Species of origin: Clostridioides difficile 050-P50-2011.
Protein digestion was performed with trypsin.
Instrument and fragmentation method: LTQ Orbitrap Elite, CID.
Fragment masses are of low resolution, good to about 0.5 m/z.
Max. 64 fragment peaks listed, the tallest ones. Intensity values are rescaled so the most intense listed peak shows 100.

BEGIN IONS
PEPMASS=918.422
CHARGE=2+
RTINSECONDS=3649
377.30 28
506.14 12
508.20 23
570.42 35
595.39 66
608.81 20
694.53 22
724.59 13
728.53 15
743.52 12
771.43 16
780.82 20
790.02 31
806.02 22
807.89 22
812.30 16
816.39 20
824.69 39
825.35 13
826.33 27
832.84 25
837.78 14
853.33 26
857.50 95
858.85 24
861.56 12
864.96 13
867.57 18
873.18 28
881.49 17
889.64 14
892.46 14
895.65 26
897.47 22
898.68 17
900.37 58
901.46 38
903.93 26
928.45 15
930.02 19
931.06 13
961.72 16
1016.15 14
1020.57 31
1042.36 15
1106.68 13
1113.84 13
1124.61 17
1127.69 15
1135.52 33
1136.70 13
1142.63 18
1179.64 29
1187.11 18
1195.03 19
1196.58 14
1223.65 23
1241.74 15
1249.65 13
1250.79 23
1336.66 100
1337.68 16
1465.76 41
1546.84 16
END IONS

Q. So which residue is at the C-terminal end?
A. Lysine, K.

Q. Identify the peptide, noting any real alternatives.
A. GLSLESNDYYVSMTEK
Confidence: confident

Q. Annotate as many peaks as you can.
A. {"377.30": "y3", "508.20": "y4", "595.39": "y5", "694.53": "y6", "857.50": "y7", "1020.57": "y8", "1135.52": "y9", "1249.65": "y10", "1336.66": "y11", "1465.76": "y12", "790.02": "y13^2", "816.39": "b8", "1142.63": "b10", "1241.74": "b11", "824.69": "y14-H2O^2", "1124.61": "b10-H2O", "1223.65": "b11-H2O", "1136.70": "y9 M+1", "1337.68": "y11 M+1"}

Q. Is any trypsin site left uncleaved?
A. Missed sites: 0.

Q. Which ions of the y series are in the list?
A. y3, y4, y5, y6, y7, y8, y9, y10, y11, y12 and y13.

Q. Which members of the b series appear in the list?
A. b8, b10 and b11.